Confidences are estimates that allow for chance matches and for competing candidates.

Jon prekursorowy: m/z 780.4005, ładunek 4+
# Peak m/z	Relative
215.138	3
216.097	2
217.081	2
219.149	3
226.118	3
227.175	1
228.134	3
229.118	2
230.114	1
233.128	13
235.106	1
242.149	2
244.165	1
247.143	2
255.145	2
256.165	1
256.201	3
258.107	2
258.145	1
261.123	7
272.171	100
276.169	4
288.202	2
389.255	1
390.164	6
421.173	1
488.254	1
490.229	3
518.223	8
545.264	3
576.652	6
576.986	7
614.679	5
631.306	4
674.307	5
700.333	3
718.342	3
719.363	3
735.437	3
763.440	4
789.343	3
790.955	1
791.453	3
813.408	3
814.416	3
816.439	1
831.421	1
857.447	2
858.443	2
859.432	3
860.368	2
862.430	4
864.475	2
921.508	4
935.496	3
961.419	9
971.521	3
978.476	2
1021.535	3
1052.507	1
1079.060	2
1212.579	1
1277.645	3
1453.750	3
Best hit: [+57.0215]-AIPYEQISLFKPVLDAMALTADEGTDPR
Confidence: 35%
Neutral mass: 3117.573 Da
Peaks accounted for: 272.171 -> y(2); 545.264 -> y(5); 674.307 -> y(6); 789.343 -> y(7); 860.368 -> y(8); 961.419 -> y(9); 242.149 -> b(2); 631.306 -> b(5); 255.145 -> y(2)-NH3; 215.138 -> internal LT; 217.081 -> internal TD; 229.118 -> internal LD; 230.114 -> internal EQ-CO; 233.128 -> internal PY-CO; 258.107 -> internal EQ; 261.123 -> internal PY; 276.169 -> internal FK; 389.255 -> internal LFK; 390.164 -> internal PYE; 421.173 -> internal YEQ; 518.223 -> internal PYEQ; 718.342 -> internal PYEQIS

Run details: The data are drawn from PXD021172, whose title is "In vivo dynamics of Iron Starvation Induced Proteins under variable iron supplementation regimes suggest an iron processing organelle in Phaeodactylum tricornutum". The sample analysed here came from Phaeodactylum tricornutum. Sample conditions: material: cells. Digestion enzyme: trypsin. Spectra were acquired on Q Exactive Plus.